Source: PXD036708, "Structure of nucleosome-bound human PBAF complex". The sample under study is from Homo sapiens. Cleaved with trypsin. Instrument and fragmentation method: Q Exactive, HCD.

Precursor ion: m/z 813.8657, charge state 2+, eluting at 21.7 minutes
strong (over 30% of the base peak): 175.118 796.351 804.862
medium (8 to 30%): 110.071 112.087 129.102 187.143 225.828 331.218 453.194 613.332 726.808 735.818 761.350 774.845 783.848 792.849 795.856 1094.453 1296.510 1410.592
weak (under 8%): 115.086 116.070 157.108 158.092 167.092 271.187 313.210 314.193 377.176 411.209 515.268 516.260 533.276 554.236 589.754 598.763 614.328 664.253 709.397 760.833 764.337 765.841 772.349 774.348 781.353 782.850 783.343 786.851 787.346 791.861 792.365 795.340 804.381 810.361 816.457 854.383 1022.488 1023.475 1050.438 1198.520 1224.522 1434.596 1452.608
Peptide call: unidentified